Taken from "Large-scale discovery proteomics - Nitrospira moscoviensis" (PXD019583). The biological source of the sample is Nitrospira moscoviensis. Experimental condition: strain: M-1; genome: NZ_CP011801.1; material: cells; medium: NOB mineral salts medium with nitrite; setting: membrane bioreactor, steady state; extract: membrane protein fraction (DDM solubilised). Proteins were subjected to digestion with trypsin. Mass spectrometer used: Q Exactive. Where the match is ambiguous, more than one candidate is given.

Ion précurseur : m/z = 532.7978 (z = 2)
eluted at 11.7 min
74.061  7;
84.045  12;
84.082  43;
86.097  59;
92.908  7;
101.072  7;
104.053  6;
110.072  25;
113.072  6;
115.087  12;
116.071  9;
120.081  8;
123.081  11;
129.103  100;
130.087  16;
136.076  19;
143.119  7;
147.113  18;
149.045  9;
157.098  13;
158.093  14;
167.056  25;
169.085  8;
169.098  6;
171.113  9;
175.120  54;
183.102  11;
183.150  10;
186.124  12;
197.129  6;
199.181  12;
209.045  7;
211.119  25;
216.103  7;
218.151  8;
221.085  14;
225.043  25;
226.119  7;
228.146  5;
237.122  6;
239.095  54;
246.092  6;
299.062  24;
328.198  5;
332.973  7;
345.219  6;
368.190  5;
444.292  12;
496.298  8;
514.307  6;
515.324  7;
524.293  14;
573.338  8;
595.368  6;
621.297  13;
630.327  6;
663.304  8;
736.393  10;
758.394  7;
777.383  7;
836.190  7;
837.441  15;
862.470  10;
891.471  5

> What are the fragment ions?
175.120  y1 +R
345.219  y3 +GL
444.292  y4 +V
573.338  y5 +E
736.393  y6 +Y
837.441  y7 +T
228.146  b2 +AR
621.297  b5 +TYE
777.383  b7 +VG
158.093  y1-17
328.198  y3-17
211.119  b2-17
74.061  imm T
84.045  imm E-18
86.097  imm L/I
136.076  imm Y

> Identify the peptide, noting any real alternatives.
ARTYEVGLR
Est. probability: 0.99
Not ruled out: none

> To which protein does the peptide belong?
Putative TonB-dependent receptor (NITMOv2_0566, A0A0K2G8T2), residues 484 to 492.

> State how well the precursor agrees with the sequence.
Referenced to the computed m/z of 532.7960, the error is +3.4 ppm.